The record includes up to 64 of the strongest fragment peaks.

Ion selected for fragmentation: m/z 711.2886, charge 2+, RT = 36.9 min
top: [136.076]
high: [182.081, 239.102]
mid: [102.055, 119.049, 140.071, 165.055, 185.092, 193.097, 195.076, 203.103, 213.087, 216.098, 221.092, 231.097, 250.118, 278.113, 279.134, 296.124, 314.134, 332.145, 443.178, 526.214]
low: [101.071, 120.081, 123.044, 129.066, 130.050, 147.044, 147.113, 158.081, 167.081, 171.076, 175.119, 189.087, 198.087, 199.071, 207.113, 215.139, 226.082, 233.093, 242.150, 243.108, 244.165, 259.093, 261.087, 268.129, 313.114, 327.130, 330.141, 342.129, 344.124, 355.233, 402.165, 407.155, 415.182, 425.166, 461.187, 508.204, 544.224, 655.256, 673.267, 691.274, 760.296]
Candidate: ETTETESQNYGY - 0.99
Modified residues: none
Molecular formula: C59H84N14O27
Calculated monoisotopic mass: 1420.5630 Da
Mass error: -0.3 ppm
Share of listed intensity explained: 64%
Bond coverage: 7 of 11
Measured neutral mass: 1420.563 Da
Order not fixed by the main ion series: E1-T2, T5-E6, S7-N9
Fragment annotation:
Imm-Q 101.071
a1 102.055
Imm-Y 136.076
y1 182.081
int SQ-18 198.087
a2 203.103
b2-18 213.087
int SQ 216.098
y2-18 221.092
b2 231.097
y2 239.102
int QN 243.108
int NY-28 250.118
int NY 278.113
b3-18 314.134
int SQN 330.141
b3 332.145
y3 402.165
b4-18 443.178
b4 461.187
b5-18 544.224
b6-18 673.267
b6 691.274
b7-18 760.296

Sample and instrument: The sample material stems from Synechococcus elongatus PCC 7942 = FACHB-805. Experimental condition: strain: PCC 7942; material: isolated thylakoid membranes; genotype: wild type; medium: BG11; treatment: growth light (40 µmol photons m-2 s-1); time: 14 days. The digestion used trypsin. Data acquired on Q Exactive.